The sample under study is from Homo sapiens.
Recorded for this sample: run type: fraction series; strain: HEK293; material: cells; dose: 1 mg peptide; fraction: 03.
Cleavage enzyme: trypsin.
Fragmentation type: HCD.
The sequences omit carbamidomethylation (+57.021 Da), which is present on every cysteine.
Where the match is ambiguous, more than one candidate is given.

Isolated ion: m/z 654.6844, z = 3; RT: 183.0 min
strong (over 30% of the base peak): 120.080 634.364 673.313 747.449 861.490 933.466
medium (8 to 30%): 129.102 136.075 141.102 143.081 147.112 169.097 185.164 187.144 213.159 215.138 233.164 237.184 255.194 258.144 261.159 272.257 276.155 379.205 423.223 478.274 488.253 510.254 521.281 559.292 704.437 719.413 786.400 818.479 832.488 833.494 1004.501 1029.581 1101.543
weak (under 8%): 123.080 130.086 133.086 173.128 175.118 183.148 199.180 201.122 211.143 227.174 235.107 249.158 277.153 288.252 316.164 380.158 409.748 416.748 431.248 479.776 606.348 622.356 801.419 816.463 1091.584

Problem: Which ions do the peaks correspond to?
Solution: 861.490 b7, 933.466 y7, 120.080 Imm-F, 634.364 b5, 673.313 y5, 747.449 b6, 510.254 y4, 521.281 b4, 786.400 y6, 833.494 a7, 136.075 Imm-Y, 423.223 y3, 129.102 y1-H2O, 147.112 y1, 143.081 b1, 1004.501 y8, 233.164 internal FL-CO, 258.144 y2-H2O, 478.274 internal HILN, 261.159 internal FL, 1029.581 b9, 276.155 y2, 141.102 internal PA-CO, 169.097 internal PA, 379.205 internal LQH, 431.248 b7(2+), 479.776 b8(2+), 277.153 internal LY, 199.180 internal IL-CO, 130.086 y1-NH3, 235.107 internal SF, 316.164 internal PAF, 249.158 internal LY-CO, 227.174 internal IL

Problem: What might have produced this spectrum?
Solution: [+43.0058]-VLQHILNPAFLYSFEK - 0.99

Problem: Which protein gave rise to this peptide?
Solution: Transformation/transcription domain-associated protein (TRRAP, Q9Y4A5), residues 1772 to 1787.

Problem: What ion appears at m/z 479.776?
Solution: That peak, m/z 479.776, is b8(2+): the first 8 residues (VLQHILNP), charge 2+.

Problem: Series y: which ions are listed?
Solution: y1, y2, y3, y4, y5, y6, y7 and y8.